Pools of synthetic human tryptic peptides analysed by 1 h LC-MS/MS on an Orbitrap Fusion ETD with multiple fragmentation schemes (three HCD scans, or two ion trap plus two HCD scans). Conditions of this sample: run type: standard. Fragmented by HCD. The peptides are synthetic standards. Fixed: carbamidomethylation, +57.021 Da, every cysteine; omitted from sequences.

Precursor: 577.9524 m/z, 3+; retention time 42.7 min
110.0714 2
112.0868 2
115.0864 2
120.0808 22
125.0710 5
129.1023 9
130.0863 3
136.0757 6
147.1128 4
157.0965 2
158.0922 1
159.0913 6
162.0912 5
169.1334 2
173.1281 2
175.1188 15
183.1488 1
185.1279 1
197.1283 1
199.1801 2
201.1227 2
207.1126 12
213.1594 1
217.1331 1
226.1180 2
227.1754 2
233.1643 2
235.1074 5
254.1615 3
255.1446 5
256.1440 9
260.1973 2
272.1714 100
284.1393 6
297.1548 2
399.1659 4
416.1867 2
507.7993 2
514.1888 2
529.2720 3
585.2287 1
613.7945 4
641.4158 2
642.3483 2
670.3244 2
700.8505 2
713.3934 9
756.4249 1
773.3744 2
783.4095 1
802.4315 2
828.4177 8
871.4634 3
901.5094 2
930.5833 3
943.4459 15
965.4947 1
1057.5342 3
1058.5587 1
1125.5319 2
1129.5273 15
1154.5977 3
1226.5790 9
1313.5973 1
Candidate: FSPWDDALLSGRDPR
Chance of being right: 90%
PTMs: none
Chemical formula: C77H114N22O24
Calculated mass: 1730.8376 Da
Explained intensity: 58%
Measured neutral mass: 1730.835 Da
Order taken from the database: F1-S2, W4-D13
Assignments:
175.12 y1
272.17 y2
700.85 y12²⁺
235.11 b2
158.09 y1-NH3
254.16 y2-H2O
255.14 y2-NH3
670.32 y6-NH3
783.41 y7-NH3
207.11 a2
173.13 internal LS-CO
185.13 internal AL
199.18 internal LL-CO
201.12 internal LS
227.18 internal LL
256.14 internal PW-CO
284.14 internal PW
399.17 internal PWD
416.19 internal SGRD
585.23 internal PWDDA
112.09 imm(R-NH3)
120.08 imm(F)
159.09 imm(W)